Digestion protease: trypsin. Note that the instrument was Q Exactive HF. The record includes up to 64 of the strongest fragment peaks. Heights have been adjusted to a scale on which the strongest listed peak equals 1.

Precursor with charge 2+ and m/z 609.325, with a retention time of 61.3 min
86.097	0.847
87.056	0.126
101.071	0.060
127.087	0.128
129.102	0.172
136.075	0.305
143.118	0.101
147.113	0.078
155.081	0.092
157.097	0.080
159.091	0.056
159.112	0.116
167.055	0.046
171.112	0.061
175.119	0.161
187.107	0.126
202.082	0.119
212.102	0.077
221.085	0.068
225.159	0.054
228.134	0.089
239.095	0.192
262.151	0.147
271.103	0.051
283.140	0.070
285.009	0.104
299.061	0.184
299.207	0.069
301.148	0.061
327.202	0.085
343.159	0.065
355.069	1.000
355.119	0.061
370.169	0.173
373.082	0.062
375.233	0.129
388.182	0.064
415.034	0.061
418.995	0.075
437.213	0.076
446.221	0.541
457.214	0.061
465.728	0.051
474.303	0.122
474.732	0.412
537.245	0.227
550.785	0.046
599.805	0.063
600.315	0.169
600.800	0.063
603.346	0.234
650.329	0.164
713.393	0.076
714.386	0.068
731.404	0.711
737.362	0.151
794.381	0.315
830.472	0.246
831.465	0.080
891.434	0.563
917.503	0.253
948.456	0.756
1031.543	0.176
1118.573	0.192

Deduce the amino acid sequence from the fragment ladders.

The precursor at m/z 609.325 with charge 2+ has a neutral mass of 1216.635 Da.

For the y series, read from the C-terminus and start from water plus a proton (19.018):
y1 175.119: +156.101 = R
y2 262.151: +87.032 = S
y3 375.233: +113.082 = L/I
y4 474.303: +99.070 = V
y5 603.346: +129.043 = E
y6 731.404: +128.058 = Q
y7 830.472: +99.068 = V
y8 917.503: +87.031 = S
y9 1031.543: +114.040 = N
y10 1118.573: +87.030 = S
From the last y ion to the intact peptide (MH+): 99.07 = V

The b series is read from the N-terminus and starts from a proton (1.007):
b2 187.107: +186.100 = a mass that would fit S + V
b3 301.148: +114.041 = N
b4 388.182: +87.034 = S

The match is VSNSVQEVLSR (calculated mass 1216.641 Da). The mass differences alone cannot distinguish L from I.

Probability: 0.99
Marked peaks: 86.097 [immonium L/I]; 87.056 [immonium N]; 101.071 [immonium Q]; 159.112 [a2+]; 175.119 [y1+]; 187.107 [b2+]; 262.151 [y2+]; 283.140 [b3-H2O+]; 301.148 [b3+]; 370.169 [b4-H2O+]; 375.233 [y3+]; 388.182 [b4+]; 474.303 [y4+]; 550.785 [y10-H2O++]; 603.346 [y5+]; 713.393 [y6-H2O+]; 731.404 [y6+]; 830.472 [y7+]; 917.503 [y8+]; 1031.543 [y9+]; 1118.573 [y10+]
Probable co-eluting peptide: VGIGPGSIC[Carbamidomethyl]TTR, charge 2, m/z 609.32; its peaks: 157.097 [b2+]; 327.202 [b4+]; 537.245 [y4+]; 650.329 [y5+]; 737.362 [y6+]; 794.381 [y7+]; 891.434 [y8+]; 948.456 [y9+]